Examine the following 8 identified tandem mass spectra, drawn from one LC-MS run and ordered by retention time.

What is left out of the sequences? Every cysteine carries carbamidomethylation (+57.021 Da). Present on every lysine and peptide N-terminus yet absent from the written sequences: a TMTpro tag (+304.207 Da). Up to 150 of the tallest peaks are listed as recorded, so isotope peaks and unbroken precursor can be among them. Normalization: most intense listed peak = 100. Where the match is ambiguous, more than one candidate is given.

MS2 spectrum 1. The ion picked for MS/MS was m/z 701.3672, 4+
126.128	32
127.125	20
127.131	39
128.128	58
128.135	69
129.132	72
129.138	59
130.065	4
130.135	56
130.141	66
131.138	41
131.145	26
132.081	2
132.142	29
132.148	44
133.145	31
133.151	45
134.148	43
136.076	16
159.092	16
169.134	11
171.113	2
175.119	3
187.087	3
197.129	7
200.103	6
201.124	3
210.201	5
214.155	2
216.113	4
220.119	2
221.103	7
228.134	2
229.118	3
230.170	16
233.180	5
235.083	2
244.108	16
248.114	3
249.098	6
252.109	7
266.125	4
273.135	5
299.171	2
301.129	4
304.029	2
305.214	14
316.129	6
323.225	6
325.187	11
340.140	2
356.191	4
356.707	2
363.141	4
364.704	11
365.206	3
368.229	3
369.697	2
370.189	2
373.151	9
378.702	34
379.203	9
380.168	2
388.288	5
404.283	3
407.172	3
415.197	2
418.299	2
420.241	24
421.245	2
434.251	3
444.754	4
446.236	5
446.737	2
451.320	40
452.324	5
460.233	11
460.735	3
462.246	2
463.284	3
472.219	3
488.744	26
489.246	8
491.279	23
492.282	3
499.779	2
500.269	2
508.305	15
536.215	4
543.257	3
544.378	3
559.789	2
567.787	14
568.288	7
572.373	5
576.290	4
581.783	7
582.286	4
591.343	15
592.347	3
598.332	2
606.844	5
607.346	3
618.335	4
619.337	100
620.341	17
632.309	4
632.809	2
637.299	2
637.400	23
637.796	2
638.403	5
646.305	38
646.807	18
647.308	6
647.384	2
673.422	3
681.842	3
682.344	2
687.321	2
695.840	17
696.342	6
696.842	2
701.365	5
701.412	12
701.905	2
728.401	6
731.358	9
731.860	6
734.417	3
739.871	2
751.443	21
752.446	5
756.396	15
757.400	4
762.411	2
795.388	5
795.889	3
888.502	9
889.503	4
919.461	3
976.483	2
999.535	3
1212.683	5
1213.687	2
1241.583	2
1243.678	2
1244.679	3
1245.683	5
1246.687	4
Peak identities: tag reporter at 126.128; tag reporter at 127.125; tag reporter at 127.131; tag reporter at 128.128; tag reporter at 128.135; tag reporter at 129.132; tag reporter at 129.138; tag reporter at 130.135; tag reporter at 130.141; tag reporter at 131.138; tag reporter at 131.145; tag reporter at 132.142; tag reporter at 132.148; tag reporter at 133.145; tag reporter at 133.151; tag reporter at 134.148; Y immonium at 136.076; W immonium at 159.092; internal PV-CO at 169.134; internal VA at 171.113; internal PV at 197.129; internal AQ at 200.103; internal EV-CO at 201.124; internal GW-CO at 216.113; internal VQ at 228.134; internal EV at 229.118; internal GW at 244.108; internal HN at 252.109; internal QH at 266.125; internal HY-CO at 273.135; internal VAQ at 299.171; internal HY at 301.129; whole tag at 305.214; internal WE at 316.129; internal QPV at 325.187; b4-H2O++ at 369.697; b4-NH3++ at 370.189; internal GWE at 373.151; b4++ at 378.702; b4++ iso1 at 379.203; internal QHN at 380.168; internal YGW at 407.172; internal WEV at 415.197; b1 at 420.241; b1 iso1 at 421.245; y4++ at 444.754; y1 at 451.320; y1 iso1 at 452.324; b5++ at 460.233; b5++ iso1 at 460.735; internal PVQH at 462.246; a2 at 463.284; internal GWEV at 472.219; b6++ at 488.744; b6++ iso1 at 489.246; b2 at 491.279; b2 iso1 at 492.282; y5-NH3++ at 500.269; internal YGWE at 536.215; internal PVQHN at 576.290; b7++ at 581.783; b7++ iso1 at 582.286; a3 at 591.343; a3 iso1 at 592.347; y7-NH3++ at 598.332; y7++ at 606.844; y7++ iso1 at 607.346; b3 at 619.337; b3 iso1 at 620.341; b8-H2O++ at 637.299; y2 at 637.400; b8-H2O++ iso1 at 637.796; y2 iso1 at 638.403; b8++ at 646.305; b8++ iso1 at 646.807; b8++ iso2 at 647.308; b9-NH3++ at 687.321; b9++ at 695.840; b9++ iso1 at 696.342; b9++ iso2 at 696.842; a4 at 728.401; b10++ at 731.358; b10++ iso1 at 731.860; y3-NH3 at 734.417; y3 at 751.443; y3 iso1 at 752.446; b4 at 756.396; b4 iso1 at 757.400; b11++ at 795.388; b11++ iso1 at 795.889; y4 at 888.502; y4 iso1 at 889.503; b5 at 919.461; b6 at 976.483; y5-NH3 at 999.535; y7 at 1212.683; y7 iso1 at 1213.687
Candidate peptides:
1. DAQHYGWEVAQPVQHNWK as its M+1 isotope, 99%

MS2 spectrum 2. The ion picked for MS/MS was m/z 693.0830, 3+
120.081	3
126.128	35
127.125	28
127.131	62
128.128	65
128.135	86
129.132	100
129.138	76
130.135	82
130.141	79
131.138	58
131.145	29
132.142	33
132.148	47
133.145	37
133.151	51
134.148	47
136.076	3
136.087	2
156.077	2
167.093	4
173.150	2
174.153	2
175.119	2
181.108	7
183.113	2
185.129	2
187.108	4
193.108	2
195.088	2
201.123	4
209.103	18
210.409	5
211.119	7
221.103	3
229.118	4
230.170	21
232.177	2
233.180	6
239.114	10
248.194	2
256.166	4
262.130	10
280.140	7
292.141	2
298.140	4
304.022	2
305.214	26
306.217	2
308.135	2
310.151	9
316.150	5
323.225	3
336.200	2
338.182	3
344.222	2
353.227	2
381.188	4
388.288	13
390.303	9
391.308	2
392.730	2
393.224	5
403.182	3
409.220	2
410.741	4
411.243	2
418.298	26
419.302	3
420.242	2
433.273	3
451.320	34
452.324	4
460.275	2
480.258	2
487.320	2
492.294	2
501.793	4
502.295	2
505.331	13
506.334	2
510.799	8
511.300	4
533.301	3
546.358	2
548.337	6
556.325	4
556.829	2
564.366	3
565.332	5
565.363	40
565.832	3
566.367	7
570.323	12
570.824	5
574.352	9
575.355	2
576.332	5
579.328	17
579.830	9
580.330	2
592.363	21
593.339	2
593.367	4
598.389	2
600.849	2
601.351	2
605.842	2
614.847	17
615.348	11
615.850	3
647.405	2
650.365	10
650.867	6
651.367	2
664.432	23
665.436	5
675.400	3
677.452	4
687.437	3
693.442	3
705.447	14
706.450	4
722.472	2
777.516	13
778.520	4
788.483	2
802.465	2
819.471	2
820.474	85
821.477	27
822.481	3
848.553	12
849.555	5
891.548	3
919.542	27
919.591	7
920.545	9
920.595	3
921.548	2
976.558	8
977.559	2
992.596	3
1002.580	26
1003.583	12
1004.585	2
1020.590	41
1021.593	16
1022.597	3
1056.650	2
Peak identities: tag reporter at 126.128; tag reporter at 127.125; tag reporter at 127.131; tag reporter at 128.128; tag reporter at 128.135; tag reporter at 129.132; tag reporter at 129.138; tag reporter at 130.135; tag reporter at 130.141; tag reporter at 131.138; tag reporter at 131.145; tag reporter at 132.142; tag reporter at 132.148; tag reporter at 133.145; tag reporter at 133.151; tag reporter at 134.148; internal HA-CO at 181.108; internal SL-H2O at 183.113; internal AL at 185.129; internal SL at 201.123; internal HA at 209.103; internal TH-CO at 211.119; internal TH-H2O at 221.103; internal LD at 229.118; internal TH at 239.114; internal AAL at 256.166; internal HAA at 280.140; internal THA-H2O at 292.141; internal SLD-H2O at 298.140; whole tag at 305.214; whole tag iso1 at 306.217; internal THA at 310.151; internal SLD at 316.150; internal VTH at 338.182; internal THAA at 381.188; a1 at 390.303; a1 iso1 at 391.308; internal HAAL at 393.224; internal SSLD at 403.182; internal VTHA at 409.220; b1 at 418.298; b1 iso1 at 419.302; y1 at 451.320; y1 iso1 at 452.324; b2-H2O at 487.320; b2 at 505.331; b2 iso1 at 506.334; y2-NH3 at 548.337; a3 at 564.366; y2 at 565.363; y2 iso1 at 566.367; b8-H2O++ at 570.323; b8-H2O++ iso1 at 570.824; b3-H2O at 574.352; b3-H2O iso1 at 575.355; b8++ at 579.328; b8++ iso1 at 579.830; b8++ iso2 at 580.330; b3 at 592.363; b3 iso1 at 593.367; b9-H2O++ at 605.842; b9++ at 614.847; b9++ iso1 at 615.348; b9++ iso2 at 615.850; y3-NH3 at 647.405; b10++ at 650.365; b10++ iso1 at 650.867; b10++ iso2 at 651.367; y3 at 664.432; y3 iso1 at 665.436; a4 at 677.452; b4-H2O at 687.437; b4 at 705.447; b4 iso1 at 706.450; y4 at 777.516; y4 iso1 at 778.520; b5-H2O at 802.465; b5 at 820.474; b5 iso1 at 821.477; b5 iso2 at 822.481; y5 at 848.553; y5 iso1 at 849.555; a6 at 891.548; b6 at 919.542; y6 at 919.591; b6 iso1 at 920.545; y6 iso1 at 920.595; b6 iso2 at 921.548; a7 at 992.596; b7-H2O at 1002.580; b7-H2O iso1 at 1003.583; b7-H2O iso2 at 1004.585; b7 at 1020.590; b7 iso1 at 1021.593; b7 iso2 at 1022.597; y7 at 1056.650
Candidate peptides:
1. LSSLDVTHAALVNK as its M+1 isotope, 99%

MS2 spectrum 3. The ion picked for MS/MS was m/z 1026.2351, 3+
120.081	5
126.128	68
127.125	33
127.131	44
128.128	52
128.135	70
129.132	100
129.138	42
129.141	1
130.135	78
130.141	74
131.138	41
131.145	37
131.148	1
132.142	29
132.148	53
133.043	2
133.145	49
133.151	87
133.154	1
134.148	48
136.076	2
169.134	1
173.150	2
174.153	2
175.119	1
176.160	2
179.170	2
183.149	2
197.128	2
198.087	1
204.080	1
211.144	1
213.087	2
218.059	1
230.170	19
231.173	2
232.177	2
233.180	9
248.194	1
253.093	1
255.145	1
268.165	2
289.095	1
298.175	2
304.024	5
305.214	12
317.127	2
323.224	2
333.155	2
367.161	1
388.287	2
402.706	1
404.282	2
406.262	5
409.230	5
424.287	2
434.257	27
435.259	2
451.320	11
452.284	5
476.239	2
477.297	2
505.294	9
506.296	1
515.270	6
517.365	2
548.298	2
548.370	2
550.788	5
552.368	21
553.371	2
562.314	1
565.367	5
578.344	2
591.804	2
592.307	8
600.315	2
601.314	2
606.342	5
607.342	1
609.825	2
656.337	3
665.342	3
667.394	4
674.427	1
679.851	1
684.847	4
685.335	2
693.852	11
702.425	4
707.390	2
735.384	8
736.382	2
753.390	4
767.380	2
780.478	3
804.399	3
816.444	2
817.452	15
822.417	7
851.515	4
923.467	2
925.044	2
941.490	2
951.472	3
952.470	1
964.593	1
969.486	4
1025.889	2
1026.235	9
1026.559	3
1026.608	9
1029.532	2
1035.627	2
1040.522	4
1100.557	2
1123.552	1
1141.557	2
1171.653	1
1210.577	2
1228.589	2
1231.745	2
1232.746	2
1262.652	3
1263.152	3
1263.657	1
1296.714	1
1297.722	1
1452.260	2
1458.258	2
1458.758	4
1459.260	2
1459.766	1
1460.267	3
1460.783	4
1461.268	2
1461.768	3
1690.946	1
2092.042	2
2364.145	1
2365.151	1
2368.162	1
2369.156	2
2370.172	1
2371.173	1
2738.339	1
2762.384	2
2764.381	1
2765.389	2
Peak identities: F immonium at 120.081; tag reporter at 126.128; tag reporter at 127.125; tag reporter at 127.131; tag reporter at 128.128; tag reporter at 128.135; tag reporter at 129.132; tag reporter at 129.138; tag reporter at 129.141; tag reporter at 130.135; tag reporter at 130.141; tag reporter at 131.138; tag reporter at 131.145; tag reporter at 131.148; tag reporter at 132.142; tag reporter at 132.148; tag reporter at 133.145; tag reporter at 133.151; tag reporter at 133.154; tag reporter at 134.148; Y immonium at 136.076; internal PVA at 268.165; internal SPL at 298.175; whole tag at 305.214; a1 at 406.262; b1 at 434.257; b1 iso1 at 435.259; y1 at 451.320; internal PVAIA at 452.284; a2 at 477.297; b2 at 505.294; b2 iso1 at 506.296; y2 at 552.368; y2 iso1 at 553.371; internal PVAIAL at 565.367; a3 at 578.344; b3 at 606.342; b3 iso1 at 607.342; y3 at 667.394; a4 at 707.390; b4 at 735.384; b4 iso1 at 736.382; y4 at 780.478; b5-H2O at 804.399; b5 at 822.417; y5 at 851.515; a6 at 941.490; b6-H2O at 951.472; b6-H2O iso1 at 952.470; y6 at 964.593; b6 at 969.486; y7 at 1035.627; b7 at 1040.522; b8-H2O at 1123.552
Candidate peptides:
1. EATESFATSPLSYRPVAIALDTK as its M+1 isotope, 99%

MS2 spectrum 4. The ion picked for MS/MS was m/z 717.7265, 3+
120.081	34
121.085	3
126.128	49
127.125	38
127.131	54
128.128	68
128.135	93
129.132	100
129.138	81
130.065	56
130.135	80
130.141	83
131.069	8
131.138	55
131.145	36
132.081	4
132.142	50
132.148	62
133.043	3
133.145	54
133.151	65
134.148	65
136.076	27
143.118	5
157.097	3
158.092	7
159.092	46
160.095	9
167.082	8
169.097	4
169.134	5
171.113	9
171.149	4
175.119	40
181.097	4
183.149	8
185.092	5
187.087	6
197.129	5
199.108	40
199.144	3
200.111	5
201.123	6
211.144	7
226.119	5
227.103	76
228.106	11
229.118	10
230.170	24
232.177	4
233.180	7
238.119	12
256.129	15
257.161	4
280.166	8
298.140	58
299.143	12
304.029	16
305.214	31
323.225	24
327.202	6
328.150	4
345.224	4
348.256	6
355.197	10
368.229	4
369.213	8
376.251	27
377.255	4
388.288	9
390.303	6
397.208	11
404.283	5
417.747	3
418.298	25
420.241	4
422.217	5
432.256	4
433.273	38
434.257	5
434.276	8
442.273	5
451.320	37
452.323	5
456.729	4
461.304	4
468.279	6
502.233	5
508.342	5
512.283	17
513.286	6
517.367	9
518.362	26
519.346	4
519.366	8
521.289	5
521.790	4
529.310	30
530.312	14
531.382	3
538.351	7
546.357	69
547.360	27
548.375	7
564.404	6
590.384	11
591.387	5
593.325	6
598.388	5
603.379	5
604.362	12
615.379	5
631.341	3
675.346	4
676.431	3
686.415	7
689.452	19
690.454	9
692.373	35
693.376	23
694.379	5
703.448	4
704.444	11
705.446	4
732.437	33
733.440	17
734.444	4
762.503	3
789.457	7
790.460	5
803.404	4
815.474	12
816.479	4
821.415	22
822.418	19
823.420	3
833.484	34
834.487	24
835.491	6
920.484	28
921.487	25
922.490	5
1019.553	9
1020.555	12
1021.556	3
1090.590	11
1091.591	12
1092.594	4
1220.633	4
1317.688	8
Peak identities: tag reporter at 126.128; tag reporter at 127.125; tag reporter at 127.131; tag reporter at 128.128; tag reporter at 128.135; tag reporter at 129.132; tag reporter at 129.138; tag reporter at 130.135; tag reporter at 130.141; tag reporter at 131.138; tag reporter at 131.145; tag reporter at 132.142; tag reporter at 132.148; tag reporter at 133.145; tag reporter at 133.151; tag reporter at 134.148; Y immonium at 136.076; internal GL-CO at 143.118; internal PS-CO at 157.097; y1-NH3 at 158.092; W immonium at 159.092; W immonium iso1 at 160.095; internal PS-H2O at 167.082; internal GL at 171.113; internal VV-CO at 171.149; y1 at 175.119; internal TP-H2O at 181.097; internal PS at 185.092; internal TP at 199.108; internal VV at 199.144; internal TP iso1 at 200.111; internal VE-CO at 201.123; internal PE at 227.103; internal PE iso1 at 228.106; internal VE at 229.118; internal PSA-H2O at 238.119; internal PSA at 256.129; y2-NH3 at 257.161; internal PEA at 298.140; internal PEA iso1 at 299.143; whole tag at 305.214; internal TPE at 328.150; y3 at 345.224; a1 at 348.256; internal PSAV at 355.197; b1 at 376.251; b1 iso1 at 377.255; internal PEAV at 397.208; y4 at 432.256; b2 at 433.273; b2 iso1 at 434.276; y5-NH3 at 512.283; y5-NH3 iso1 at 513.286; a3 at 518.362; a3 iso1 at 519.366; y5 at 529.310; y5 iso1 at 530.312; b3 at 546.357; b3 iso1 at 547.360; y6-NH3 at 675.346; y6 at 692.373; y6 iso1 at 693.376; y6 iso2 at 694.379; a4 at 704.444; a4 iso1 at 705.446; b4 at 732.437; b4 iso1 at 733.440; b4 iso2 at 734.444; y7-H2O at 803.404; b5-H2O at 815.474; b5-H2O iso1 at 816.479; y7 at 821.415; y7 iso1 at 822.418; y7 iso2 at 823.420; b5 at 833.484; b5 iso1 at 834.487; b5 iso2 at 835.491; y8 at 920.484; y8 iso1 at 921.487; y8 iso2 at 922.490; y9 at 1019.553; y9 iso1 at 1020.555; y9 iso2 at 1021.556; y10 at 1090.590; y10 iso1 at 1091.591; y10 iso2 at 1092.594
Candidate peptides:
1. AGLWTPEAVVEYPSAVR as its M+2 isotope, 99%

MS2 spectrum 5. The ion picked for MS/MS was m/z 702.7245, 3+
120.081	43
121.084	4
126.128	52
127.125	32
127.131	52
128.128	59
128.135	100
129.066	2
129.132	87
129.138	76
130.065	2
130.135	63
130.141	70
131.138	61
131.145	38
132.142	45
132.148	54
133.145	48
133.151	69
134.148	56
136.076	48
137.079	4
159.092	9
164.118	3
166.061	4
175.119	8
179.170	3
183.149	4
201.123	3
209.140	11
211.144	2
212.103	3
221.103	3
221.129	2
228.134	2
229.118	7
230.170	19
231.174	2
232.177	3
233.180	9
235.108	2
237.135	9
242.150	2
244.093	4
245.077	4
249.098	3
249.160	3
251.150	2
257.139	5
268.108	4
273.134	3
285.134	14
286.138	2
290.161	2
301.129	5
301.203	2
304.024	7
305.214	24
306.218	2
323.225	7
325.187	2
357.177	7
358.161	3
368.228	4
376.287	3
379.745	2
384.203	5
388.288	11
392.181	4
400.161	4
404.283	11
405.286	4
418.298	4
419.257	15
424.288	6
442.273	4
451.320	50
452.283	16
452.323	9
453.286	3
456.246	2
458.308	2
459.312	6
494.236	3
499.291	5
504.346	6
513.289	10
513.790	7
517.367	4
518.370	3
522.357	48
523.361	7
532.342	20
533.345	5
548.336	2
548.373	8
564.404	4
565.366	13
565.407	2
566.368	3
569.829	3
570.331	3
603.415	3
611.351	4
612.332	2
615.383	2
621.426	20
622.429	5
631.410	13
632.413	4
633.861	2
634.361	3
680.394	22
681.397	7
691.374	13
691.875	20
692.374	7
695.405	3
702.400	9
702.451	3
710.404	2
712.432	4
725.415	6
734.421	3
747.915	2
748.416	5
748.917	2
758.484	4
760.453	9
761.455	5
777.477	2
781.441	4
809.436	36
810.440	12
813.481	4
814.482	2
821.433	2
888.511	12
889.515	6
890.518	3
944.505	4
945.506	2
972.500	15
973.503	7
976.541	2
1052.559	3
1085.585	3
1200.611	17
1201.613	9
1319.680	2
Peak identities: F immonium at 120.081; F immonium iso1 at 121.084; tag reporter at 126.128; tag reporter at 127.125; tag reporter at 127.131; tag reporter at 128.128; tag reporter at 128.135; tag reporter at 129.132; tag reporter at 129.138; tag reporter at 130.135; tag reporter at 130.141; tag reporter at 131.138; tag reporter at 131.145; tag reporter at 132.142; tag reporter at 132.148; tag reporter at 133.145; tag reporter at 133.151; tag reporter at 134.148; Y immonium at 136.076; Y immonium iso1 at 137.079; internal LD-CO at 201.123; internal HV-CO at 209.140; internal LD at 229.118; internal HV at 237.135; internal DE at 245.077; internal FH-CO at 257.139; internal FH at 285.134; internal FH iso1 at 286.138; whole tag at 305.214; whole tag iso1 at 306.218; internal LDE at 358.161; y4++ at 379.745; internal FHV at 384.203; internal YLD at 392.181; internal DFH at 400.161; a1 at 424.288; y1 at 451.320; b1 at 452.283; y1 iso1 at 452.323; b1 iso1 at 453.286; y2-H2O at 504.346; y2 at 522.357; y2 iso1 at 523.361; b2 at 565.366; b2 iso1 at 566.368; y3-H2O at 603.415; y3 at 621.426; y3 iso1 at 622.429; b3 at 680.394; b3 iso1 at 681.397; y4 at 758.484; a4 at 781.441; b4 at 809.436; b4 iso1 at 810.440; a5 at 944.505; a5 iso1 at 945.506; b5 at 972.500; b5 iso1 at 973.503; b6 at 1085.585; b7 at 1200.611; b7 iso1 at 1201.613
Candidate peptides:
1. FLDEYLDFHVAK as its M+1 isotope, 99%

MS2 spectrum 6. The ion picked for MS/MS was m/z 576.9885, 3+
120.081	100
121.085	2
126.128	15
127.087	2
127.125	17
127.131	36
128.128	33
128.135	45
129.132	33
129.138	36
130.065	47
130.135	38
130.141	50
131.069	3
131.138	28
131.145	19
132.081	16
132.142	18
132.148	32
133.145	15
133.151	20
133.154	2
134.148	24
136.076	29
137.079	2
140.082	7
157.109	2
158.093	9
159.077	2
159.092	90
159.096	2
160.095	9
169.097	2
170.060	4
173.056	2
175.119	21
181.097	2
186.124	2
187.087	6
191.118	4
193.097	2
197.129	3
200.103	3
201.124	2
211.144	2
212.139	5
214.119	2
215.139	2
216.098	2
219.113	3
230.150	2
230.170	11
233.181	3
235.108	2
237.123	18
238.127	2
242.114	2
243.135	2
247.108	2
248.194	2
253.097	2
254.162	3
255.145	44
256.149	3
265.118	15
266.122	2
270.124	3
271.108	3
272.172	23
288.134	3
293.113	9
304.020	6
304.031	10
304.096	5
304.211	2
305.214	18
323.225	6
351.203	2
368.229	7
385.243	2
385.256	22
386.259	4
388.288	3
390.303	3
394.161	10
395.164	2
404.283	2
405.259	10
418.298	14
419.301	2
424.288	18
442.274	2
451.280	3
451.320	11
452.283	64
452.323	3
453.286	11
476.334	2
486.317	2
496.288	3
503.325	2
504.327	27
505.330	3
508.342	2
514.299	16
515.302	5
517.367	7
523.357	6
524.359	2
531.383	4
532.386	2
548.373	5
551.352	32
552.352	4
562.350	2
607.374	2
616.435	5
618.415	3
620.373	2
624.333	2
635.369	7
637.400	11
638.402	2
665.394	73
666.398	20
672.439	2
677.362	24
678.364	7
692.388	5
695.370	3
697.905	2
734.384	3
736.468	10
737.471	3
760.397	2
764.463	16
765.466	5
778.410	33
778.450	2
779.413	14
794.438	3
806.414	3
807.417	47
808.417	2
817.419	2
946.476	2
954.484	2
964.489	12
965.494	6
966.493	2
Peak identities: F immonium at 120.081; F immonium iso1 at 121.085; tag reporter at 126.128; tag reporter at 127.125; tag reporter at 127.131; tag reporter at 128.128; tag reporter at 128.135; tag reporter at 129.132; tag reporter at 129.138; tag reporter at 130.135; tag reporter at 130.141; tag reporter at 131.138; tag reporter at 131.145; tag reporter at 132.142; tag reporter at 132.148; tag reporter at 133.145; tag reporter at 133.151; tag reporter at 133.154; tag reporter at 134.148; Y immonium at 136.076; Y immonium iso1 at 137.079; y1-H2O at 157.109; y1-NH3 at 158.093; W immonium at 159.092; y1-NH3 iso1 at 159.096; W immonium iso1 at 160.095; y1 at 175.119; internal VN-CO at 186.124; internal LP at 211.144; internal VN at 214.119; internal EL-CO at 215.139; internal TY-CO at 237.123; internal TY-CO iso1 at 238.127; internal EL at 243.135; internal TY-H2O at 247.108; y2-H2O at 254.162; y2-NH3 at 255.145; y2-NH3 iso1 at 256.149; internal TY at 265.118; internal TY iso1 at 266.122; internal WT-H2O at 270.124; y2 at 272.172; internal WT at 288.134; internal YE at 293.113; whole tag at 305.214; y3-NH3 at 368.229; y3 at 385.256; y3 iso1 at 386.259; internal TYE at 394.161; internal TYE iso1 at 395.164; a1 at 424.288; b1 at 452.283; b1 iso1 at 453.286; y4-H2O at 496.288; y4 at 514.299; y4 iso1 at 515.302; a2 at 523.357; a2 iso1 at 524.359; b2 at 551.352; b2 iso1 at 552.352; a3 at 637.400; a3 iso1 at 638.402; b3 at 665.394; b3 iso1 at 666.398; y5 at 677.362; y5 iso1 at 678.364; a4 at 736.468; a4 iso1 at 737.471; y6-H2O at 760.397; b4 at 764.463; b4 iso1 at 765.466; y6 at 778.410; y6 iso1 at 779.413; y7-H2O at 946.476; y7 at 964.489; y7 iso1 at 965.494; y7 iso2 at 966.493
Candidate peptides:
1. FVNVWTYELPR as its M+1 isotope, 99%

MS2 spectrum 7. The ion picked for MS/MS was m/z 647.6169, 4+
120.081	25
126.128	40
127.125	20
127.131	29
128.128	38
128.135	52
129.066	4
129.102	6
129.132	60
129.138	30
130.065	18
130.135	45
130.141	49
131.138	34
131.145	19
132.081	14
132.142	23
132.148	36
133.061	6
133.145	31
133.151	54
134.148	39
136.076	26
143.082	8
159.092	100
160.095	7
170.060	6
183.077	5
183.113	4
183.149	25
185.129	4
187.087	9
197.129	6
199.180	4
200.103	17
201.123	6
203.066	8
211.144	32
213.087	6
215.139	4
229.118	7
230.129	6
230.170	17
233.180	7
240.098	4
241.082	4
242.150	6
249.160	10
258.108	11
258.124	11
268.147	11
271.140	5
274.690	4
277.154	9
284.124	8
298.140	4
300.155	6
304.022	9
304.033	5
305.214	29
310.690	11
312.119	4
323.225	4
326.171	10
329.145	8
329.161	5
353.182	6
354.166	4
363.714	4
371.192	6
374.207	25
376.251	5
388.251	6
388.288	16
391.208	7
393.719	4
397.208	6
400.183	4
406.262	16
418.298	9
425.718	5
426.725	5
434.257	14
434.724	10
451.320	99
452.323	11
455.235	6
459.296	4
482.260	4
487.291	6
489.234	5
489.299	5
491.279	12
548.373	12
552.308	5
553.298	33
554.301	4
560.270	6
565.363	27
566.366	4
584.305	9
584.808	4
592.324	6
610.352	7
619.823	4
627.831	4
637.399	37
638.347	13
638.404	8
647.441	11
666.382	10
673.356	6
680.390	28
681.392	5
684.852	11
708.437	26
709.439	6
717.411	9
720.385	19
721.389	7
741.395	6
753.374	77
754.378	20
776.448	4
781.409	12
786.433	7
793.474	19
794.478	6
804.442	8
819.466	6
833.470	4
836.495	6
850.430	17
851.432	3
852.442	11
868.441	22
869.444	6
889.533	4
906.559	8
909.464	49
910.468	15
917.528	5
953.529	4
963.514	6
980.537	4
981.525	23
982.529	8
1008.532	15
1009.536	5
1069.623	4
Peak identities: F immonium at 120.081; tag reporter at 126.128; tag reporter at 127.125; tag reporter at 127.131; tag reporter at 128.128; tag reporter at 128.135; tag reporter at 129.132; tag reporter at 129.138; tag reporter at 130.135; tag reporter at 130.141; tag reporter at 131.138; tag reporter at 131.145; tag reporter at 132.142; tag reporter at 132.148; tag reporter at 133.145; tag reporter at 133.151; tag reporter at 134.148; Y immonium at 136.076; internal ADP at 284.124; internal IAD at 300.155; whole tag at 305.214; internal DPL at 326.171; internal DVGV at 371.192; internal PLY at 374.207; internal IADP at 397.208; a1 at 406.262; b1 at 434.257; y1 at 451.320; y1 iso1 at 452.323; internal PLYI at 487.291; internal DPLY at 489.234; b2 at 491.279; y2 at 565.363; y2 iso1 at 566.366; a3 at 610.352; b3 at 638.347; y3 at 680.390; y3 iso1 at 681.392; b4 at 753.374; b4 iso1 at 754.378; y4-NH3 at 776.448; y4 at 793.474; y4 iso1 at 794.478; b5 at 852.442; y5-NH3 at 889.533; y5 at 906.559; b6 at 909.464; b6 iso1 at 910.468; y14++ at 917.528; a7 at 980.537; b7 at 1008.532; b7 iso1 at 1009.536; y6 at 1069.623
Candidate peptides:
1. EGFDVGVIADPLYILDNK as its M+1 isotope, 99%

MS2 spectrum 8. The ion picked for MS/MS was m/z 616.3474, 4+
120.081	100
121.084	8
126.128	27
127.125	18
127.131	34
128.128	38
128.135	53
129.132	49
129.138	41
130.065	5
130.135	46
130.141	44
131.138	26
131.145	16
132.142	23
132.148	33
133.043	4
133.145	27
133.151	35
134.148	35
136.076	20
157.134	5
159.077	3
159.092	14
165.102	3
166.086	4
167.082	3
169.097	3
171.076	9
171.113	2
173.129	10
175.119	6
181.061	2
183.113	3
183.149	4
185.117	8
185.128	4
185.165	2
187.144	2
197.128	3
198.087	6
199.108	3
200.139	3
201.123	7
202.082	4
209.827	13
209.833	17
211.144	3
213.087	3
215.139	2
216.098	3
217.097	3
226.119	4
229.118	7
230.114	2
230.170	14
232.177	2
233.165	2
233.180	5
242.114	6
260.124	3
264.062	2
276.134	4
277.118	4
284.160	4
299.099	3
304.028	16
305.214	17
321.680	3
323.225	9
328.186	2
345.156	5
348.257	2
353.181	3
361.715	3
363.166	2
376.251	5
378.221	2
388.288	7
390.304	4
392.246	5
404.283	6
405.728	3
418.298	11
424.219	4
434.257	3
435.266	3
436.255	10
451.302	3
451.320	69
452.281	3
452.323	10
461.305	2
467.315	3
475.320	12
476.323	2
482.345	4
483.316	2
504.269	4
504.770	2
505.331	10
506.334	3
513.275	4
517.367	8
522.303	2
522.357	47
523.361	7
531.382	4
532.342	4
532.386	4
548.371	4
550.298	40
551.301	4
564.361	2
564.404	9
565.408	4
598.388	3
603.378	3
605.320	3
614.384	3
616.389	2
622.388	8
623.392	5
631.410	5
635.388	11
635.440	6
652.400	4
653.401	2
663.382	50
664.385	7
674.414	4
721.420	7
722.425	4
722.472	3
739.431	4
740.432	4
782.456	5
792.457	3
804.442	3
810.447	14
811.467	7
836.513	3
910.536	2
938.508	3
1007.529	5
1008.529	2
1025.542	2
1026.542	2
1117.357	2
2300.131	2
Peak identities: F immonium at 120.081; F immonium iso1 at 121.084; tag reporter at 126.128; tag reporter at 127.125; tag reporter at 127.131; tag reporter at 128.128; tag reporter at 128.135; tag reporter at 129.132; tag reporter at 129.138; tag reporter at 130.135; tag reporter at 130.141; tag reporter at 131.138; tag reporter at 131.145; tag reporter at 132.142; tag reporter at 132.148; tag reporter at 133.145; tag reporter at 133.151; tag reporter at 134.148; internal AL-CO at 157.134; internal SA at 159.077; internal SI-CO at 173.129; internal SI-H2O at 183.113; internal AL at 185.128; internal IT-CO at 187.144; internal IT-H2O at 197.128; internal QS-H2O at 198.087; internal SI at 201.123; internal NS at 202.082; internal IT at 215.139; internal QS at 216.098; internal LD at 229.118; internal TSA-H2O at 242.114; internal TSA at 260.124; internal FQ at 276.134; whole tag at 305.214; internal FQS-H2O at 345.156; internal FQS at 363.166; b1 at 436.255; y1 at 451.320; y1 iso1 at 452.323; y2-NH3 at 505.331; y2-NH3 iso1 at 506.334; a2 at 522.303; y2 at 522.357; y2 iso1 at 523.361; b2 at 550.298; b2 iso1 at 551.301; a3 at 635.388; y3 at 635.440; b3 at 663.382; b3 iso1 at 664.385; y4 at 722.472; a4 at 782.456; b4 at 810.447; y5 at 836.513; b5 at 938.508; b6-H2O at 1007.529; b6-H2O iso1 at 1008.529; b6 at 1025.542; b6 iso1 at 1026.542
Candidate peptides:
1. MNLFQSITSALDNSLAK as its M+1 isotope, 99%

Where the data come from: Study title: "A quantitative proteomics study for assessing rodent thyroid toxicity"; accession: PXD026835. Derived from Rattus norvegicus. Experimental condition: strain: Wistar (RjHan:WI), male; material: liver; fraction: 1. The digest was prepared with trypsin. Instrument and fragmentation method: Q Exactive HF, HCD.